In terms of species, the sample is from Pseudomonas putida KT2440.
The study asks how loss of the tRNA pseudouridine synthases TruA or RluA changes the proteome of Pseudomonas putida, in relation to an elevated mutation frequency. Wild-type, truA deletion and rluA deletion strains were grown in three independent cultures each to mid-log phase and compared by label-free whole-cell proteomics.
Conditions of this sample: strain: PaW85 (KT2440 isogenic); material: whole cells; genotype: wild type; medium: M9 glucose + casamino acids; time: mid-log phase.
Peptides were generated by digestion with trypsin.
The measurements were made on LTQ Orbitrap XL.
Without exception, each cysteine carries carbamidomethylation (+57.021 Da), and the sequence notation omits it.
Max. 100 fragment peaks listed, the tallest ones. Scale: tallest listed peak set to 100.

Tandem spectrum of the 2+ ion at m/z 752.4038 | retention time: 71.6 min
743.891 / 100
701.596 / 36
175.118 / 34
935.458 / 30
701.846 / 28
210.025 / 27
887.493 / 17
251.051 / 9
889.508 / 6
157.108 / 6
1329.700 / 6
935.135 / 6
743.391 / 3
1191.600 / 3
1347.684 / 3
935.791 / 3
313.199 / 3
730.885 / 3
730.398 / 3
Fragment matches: 175.118 y1, 1191.600 y11, 1347.684 y13, 313.199 b3, 1329.700 b13, 157.108 y1-H2O, 743.391 prec-H2O^2, 743.891 prec-NH3^2
Best candidate: RGVPAVSYTGNQVR
ID confidence: 60%